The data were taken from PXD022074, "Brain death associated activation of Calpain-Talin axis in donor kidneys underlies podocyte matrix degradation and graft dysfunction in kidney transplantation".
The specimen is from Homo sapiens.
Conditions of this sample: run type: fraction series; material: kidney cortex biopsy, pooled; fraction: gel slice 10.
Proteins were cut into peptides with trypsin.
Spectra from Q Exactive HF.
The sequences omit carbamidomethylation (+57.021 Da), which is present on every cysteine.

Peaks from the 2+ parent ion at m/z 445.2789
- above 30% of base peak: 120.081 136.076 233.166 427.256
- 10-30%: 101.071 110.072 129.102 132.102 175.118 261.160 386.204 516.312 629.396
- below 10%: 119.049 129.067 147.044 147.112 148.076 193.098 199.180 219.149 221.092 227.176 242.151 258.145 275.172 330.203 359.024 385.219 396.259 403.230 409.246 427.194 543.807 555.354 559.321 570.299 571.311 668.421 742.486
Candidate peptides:
- FLLLQQK: 99%
Molecular formula: C43H72N10O10 | Precursor mass error: -0.0 ppm | Share of listed intensity explained: 47% | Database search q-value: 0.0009 | From protein: WD repeat-containing protein 26 (WDR26, Q9H7D7) | Taxon: Homo sapiens | Precursor neutral mass: 888.543 Da
Annotation: 120.08 -> imm. F | 233.17 -> a2 | 129.10 -> y1-H2O | 629.40 -> y5 | 101.07 -> imm. Q | 386.20 -> y3-NH3 | 261.16 -> b2 | 516.31 -> y4 | 258.15 -> y2-NH3 | 275.17 -> y2 | 385.22 -> y3-H2O | 147.11 -> y1 | 742.49 -> y6 | 403.23 -> y3